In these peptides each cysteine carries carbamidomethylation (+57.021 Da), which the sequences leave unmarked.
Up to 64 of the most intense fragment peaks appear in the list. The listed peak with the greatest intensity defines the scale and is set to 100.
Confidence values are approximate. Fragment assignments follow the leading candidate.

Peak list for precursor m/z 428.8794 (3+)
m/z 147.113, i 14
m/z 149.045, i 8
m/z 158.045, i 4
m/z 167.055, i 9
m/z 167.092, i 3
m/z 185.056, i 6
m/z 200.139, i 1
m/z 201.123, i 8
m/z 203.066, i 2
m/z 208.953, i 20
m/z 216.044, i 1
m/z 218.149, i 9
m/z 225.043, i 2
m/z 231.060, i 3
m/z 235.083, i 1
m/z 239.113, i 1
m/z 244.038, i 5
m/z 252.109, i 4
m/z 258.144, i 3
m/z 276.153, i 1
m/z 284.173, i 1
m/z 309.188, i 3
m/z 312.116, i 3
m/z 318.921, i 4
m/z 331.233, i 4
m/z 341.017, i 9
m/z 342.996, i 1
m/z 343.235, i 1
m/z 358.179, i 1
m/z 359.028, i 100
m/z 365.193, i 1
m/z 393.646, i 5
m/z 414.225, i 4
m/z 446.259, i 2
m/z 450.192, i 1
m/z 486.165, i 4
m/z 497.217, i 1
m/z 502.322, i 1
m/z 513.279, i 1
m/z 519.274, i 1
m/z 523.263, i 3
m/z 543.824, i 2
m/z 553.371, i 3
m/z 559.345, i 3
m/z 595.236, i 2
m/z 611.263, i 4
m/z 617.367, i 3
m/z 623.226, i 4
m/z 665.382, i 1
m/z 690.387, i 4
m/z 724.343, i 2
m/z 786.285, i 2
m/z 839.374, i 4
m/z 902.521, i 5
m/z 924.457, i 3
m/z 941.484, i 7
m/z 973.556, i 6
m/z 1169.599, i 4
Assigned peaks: 147.113 -> y1; 200.139 -> y2-H2O; 201.123 -> y2-NH3; 203.066 -> a2; 218.149 -> y2; 231.060 -> b2; 331.233 -> y3; 365.193 -> int INH; 414.225 -> y7(2+); 446.259 -> y4; 497.217 -> int HMID; 519.274 -> y9-NH3(2+); 559.345 -> y5; 690.387 -> y6; 839.374 -> b7; 924.457 -> y8-NH3; 941.484 -> y8; 1169.599 -> y10
Best candidate: N(+0.98)DINHMIDIAK
Probability correct: 98%
PTMs: deamidation on N1
Calculated mass: 1283.6180 Da
Intensity explained: 24%
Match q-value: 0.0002
Species: Caenorhabditis elegans
Stretches of unproven order: none

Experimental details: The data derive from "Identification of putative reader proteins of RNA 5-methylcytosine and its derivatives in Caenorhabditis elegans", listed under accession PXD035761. The origin of the sample is Caenorhabditis elegans. Recorded for this sample: material: whole worm lysate, RNA bait pulldown; time: gravid adult; medium: NGM plates with E. coli HB101. The protease here was trypsin. Data were collected on Q Exactive. The software merged each recognised isotope cluster into one peak at charge 1.